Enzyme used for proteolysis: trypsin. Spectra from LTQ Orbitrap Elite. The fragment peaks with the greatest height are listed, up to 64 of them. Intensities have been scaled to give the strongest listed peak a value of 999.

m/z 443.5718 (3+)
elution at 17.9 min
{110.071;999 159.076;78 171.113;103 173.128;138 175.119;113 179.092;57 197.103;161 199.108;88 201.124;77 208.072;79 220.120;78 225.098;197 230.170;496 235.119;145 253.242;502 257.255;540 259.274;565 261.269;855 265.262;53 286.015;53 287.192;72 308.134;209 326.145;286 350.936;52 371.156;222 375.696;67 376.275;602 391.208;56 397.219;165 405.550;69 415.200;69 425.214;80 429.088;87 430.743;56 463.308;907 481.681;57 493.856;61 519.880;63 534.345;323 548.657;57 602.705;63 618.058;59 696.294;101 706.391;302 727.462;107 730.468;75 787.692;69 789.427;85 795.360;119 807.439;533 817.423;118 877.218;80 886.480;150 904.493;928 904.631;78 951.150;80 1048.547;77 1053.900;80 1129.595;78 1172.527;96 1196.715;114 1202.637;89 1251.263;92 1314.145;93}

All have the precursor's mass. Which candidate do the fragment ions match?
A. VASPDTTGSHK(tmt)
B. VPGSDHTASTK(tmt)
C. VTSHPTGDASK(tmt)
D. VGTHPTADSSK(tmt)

Answer: C
The b and y ion matches total 2 for A, 1 for B, 9 for C and 2 for D.

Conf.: confident, 99%
Fragment ions: 110.071 immonium H; 159.076 internal TG; 171.113 internal PT-CO; 173.128 a2; 197.103 internal SH-CO; 199.108 internal PT; 201.124 b2; 225.098 internal SH; 230.170 whole tag; 235.119 internal HP; 308.134 internal TSH-H2O; 326.145 internal TSH; 371.156 internal PTGD; 376.275 y1; 397.219 a4; 425.214 b4; 463.308 y2; 534.345 y3; 706.391 y5; 789.427 y6-H2O; 795.360 b8; 807.439 y6; 886.480 y7-H2O; 904.493 y7